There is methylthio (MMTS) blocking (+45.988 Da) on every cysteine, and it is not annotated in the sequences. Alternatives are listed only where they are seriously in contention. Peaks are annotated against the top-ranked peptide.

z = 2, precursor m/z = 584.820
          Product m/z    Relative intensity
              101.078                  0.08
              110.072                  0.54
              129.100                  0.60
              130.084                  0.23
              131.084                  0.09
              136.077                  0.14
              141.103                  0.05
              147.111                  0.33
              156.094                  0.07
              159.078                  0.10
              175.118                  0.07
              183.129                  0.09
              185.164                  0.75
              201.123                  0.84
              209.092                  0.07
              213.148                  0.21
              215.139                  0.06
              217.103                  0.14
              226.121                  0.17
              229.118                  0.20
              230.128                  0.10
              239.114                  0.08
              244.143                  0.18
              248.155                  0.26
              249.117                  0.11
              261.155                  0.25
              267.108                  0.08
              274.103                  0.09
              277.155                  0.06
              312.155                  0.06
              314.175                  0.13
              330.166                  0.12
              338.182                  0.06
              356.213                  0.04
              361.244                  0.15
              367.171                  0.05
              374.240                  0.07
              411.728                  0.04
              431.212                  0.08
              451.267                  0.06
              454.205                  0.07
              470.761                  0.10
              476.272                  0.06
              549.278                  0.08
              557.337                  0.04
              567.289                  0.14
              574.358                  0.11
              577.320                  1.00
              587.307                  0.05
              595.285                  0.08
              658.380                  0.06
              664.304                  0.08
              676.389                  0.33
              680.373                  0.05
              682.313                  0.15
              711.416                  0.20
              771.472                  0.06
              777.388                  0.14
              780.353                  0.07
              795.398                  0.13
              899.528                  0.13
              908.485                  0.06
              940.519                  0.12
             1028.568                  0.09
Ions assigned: y1 +K (147.111) | y2 +N (261.155) | y3 +I (374.240) | y5 +SI (574.358) | y6 +H (711.416) | y6²⁺ (356.213) | y8 +TQ (940.519) | y8²⁺ (470.761) | b2 +DI (229.118) | b3 +T (330.166) | b5 +QH (595.285) | b6 +S (682.313) | b7 +I (795.398) | b8 +I (908.485) | y1-H2O (129.100) | y5-NH3 (557.337) | y7-NH3²⁺ (411.728) | b3-H2O (312.155) | b6-H2O (664.304) | b7-H2O (777.388) | a2 (201.123) | a5 (567.289) | internal HSI (338.182) | internal TQH (367.171) | internal HSII (451.267) | internal TQHS (454.205) | immonium H (110.072)
Candidate: DITQHSIINK
Confidence: near certain, 99%
Alternative assignments: -
Formula: C50H85N15O17
Monoisotopic mass: 1167.6248 Da
Intensity explained: 46%
Measured neutral mass: 1167.625 Da

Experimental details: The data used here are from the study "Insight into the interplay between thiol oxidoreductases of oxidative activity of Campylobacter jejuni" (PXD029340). The biological source of the sample is Campylobacter jejuni subsp. jejuni 81116. Experimental condition: strain: 81116; genome: CP000814; material: cells; extract: periplasmic proteins (osmotic shock, TCA precipitation); medium: BHI with 5% fetal bovine serum; time: 16-18 h; setting: microaerobic, 37 °C. Proteolytic enzyme: trypsin. These spectra were measured on Q Exactive.